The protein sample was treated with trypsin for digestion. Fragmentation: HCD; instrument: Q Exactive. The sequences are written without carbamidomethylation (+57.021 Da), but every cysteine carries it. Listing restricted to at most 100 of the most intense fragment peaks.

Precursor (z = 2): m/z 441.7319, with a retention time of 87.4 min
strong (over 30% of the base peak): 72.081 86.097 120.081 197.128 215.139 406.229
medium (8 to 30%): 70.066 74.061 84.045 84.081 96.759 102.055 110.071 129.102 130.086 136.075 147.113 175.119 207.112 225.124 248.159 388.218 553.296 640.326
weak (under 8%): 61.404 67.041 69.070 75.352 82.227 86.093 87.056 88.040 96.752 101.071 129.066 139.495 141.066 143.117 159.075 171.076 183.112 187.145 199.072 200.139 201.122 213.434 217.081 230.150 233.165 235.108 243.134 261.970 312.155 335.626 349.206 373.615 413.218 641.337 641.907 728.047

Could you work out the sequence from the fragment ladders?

With m/z 441.7319 and charge 2+, the precursor has a neutral mass of 881.449 Da.

y-ion series, C-terminus onward, starting at 19.018 (water plus a proton):
y1 147.113: +128.095 = K
y2 248.159: +101.046 = T
y3 349.206: +101.047 = T
y4 406.229: +57.023 = G
y5 553.296: +147.067 = F
y6 640.326: +87.030 = S
MH+ exceeds the last y ion by 242.13, corresponding to a gap that fits E + L/I, or K + N (order open)

From these steps alone: <242.13>SFGTTK.

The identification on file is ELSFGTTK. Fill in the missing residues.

242.13: EL, 242.127 by calculation
Peptide mass: 881.449 Da (calculated).

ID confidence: 0.99
Peaks accounted for: {"147.11": "y1 +K", "248.16": "y2 +T", "349.21": "y3 +T", "406.23": "y4 +G", "553.30": "y5 +F", "640.33": "y6 +S", "243.13": "b2 +EL", "129.10": "y1-H2O", "130.09": "y1-NH3", "230.15": "y2-H2O", "388.22": "y4-H2O", "225.12": "b2-H2O", "312.16": "b3-H2O", "102.06": "a1", "215.14": "a2", "141.07": "internal GT-H2O", "159.08": "internal GT", "183.11": "internal LS-H2O", "201.12": "internal LS", "207.11": "internal SF-CO", "235.11": "internal SF", "74.06": "imm. T", "84.05": "imm. E-H2O", "84.08": "imm. K-NH3", "86.10": "imm. L/I", "120.08": "imm. F"}